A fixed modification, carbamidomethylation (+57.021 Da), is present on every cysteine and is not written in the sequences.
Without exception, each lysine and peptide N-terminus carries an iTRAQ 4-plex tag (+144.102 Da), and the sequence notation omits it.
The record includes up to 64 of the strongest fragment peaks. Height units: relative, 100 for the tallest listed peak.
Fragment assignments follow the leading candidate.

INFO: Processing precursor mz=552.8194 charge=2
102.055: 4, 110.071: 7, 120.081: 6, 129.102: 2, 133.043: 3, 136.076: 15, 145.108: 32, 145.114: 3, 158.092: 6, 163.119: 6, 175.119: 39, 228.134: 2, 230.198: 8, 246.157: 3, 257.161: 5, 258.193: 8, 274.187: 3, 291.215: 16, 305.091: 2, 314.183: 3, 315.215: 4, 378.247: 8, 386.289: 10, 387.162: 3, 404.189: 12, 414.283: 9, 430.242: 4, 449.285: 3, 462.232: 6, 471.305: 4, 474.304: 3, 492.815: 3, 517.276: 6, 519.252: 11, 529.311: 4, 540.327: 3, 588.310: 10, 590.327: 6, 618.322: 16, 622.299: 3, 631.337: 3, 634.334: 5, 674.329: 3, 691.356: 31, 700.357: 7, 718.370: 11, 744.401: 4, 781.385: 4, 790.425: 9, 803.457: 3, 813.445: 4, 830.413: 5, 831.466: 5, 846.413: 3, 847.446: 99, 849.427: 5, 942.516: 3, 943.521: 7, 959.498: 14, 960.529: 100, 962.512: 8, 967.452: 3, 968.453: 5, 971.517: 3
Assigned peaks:
175.119  y1
274.187  y2
474.304  y4
634.334  y5
691.356  y6
790.425  y7
847.446  y8
258.193  b1
315.215  b2
414.283  b3
471.305  b4
631.337  b5
718.370  b6
158.092  y1-NH3
257.161  y2-NH3
674.329  y6-NH3
830.413  y8-NH3
700.357  b6-H2O
813.445  b7-H2O
230.198  a1
386.289  a3
305.091  internal GCS
133.043  imm(C(cam))
145.108  whole tag
Best match: IGVGCSLVR (99%)
Elemental formula: C44[13C]3H85N14[15N]O13S | Calculated mass: 1103.6243 Da | Mass error: -0.0 ppm | Share of listed intensity explained: 49% | Bonds covered: 8 of 8 | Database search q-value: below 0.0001 | Taxon: Mus musculus | Observed mass: 1103.624 Da | Order not shown by the fragments: none

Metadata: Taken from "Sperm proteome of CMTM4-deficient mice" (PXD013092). Biological source: Mus musculus. The sample: material: sperm; itraq mix: Cmtm4 knockout and wild type. The proteins underwent trypsin digestion. Instrument for these spectra: Q Exactive.